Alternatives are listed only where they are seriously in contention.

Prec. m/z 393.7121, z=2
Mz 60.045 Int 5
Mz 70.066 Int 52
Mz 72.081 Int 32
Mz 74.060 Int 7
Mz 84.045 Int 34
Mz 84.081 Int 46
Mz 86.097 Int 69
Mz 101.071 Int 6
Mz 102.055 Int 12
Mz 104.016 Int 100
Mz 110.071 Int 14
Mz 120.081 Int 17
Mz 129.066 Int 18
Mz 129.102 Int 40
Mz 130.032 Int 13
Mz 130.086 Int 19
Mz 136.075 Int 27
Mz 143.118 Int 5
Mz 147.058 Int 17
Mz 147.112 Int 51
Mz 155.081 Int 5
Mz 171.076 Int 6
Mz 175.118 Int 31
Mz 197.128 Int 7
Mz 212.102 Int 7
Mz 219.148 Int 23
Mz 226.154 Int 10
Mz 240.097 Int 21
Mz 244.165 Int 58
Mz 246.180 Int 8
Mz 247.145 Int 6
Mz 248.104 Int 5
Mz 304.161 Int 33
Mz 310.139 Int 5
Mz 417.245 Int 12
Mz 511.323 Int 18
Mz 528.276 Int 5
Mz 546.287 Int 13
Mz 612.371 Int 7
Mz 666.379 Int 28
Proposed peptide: C[+71.0371]TGPLPK - 90%
Calculated monoisotopic mass: 785.4106 Da | Precursor mass error: -1.2 ppm | Intensity explained: 45% | Protein: Sorting nexin-9 (Snx9, Q91VH2) | Position in protein: 427-433 | Taxon: Mus musculus | Stretches of unproven order: G3-L5
Ion assignments: immonium P 70.066; immonium T 74.060; immonium K-17 84.081; immonium L/I 86.097; y1-18 129.102; y1-17 130.086; a1 147.058; y1 147.112; y2-18 226.154; y2 244.165; a2 248.104; y5 511.323; y6 612.371

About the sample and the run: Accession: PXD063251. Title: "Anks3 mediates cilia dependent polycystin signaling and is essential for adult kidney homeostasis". Species of origin: Mus musculus. Sample conditions: strain: Pkd1 flox/flox; Pax8rtTA; TetOCre; material: primary kidney cell culture; extract: anti-Anks3 immunoprecipitate, 75 kDa gel band. Digestion: trypsin. Spectra were acquired on Q Exactive Plus.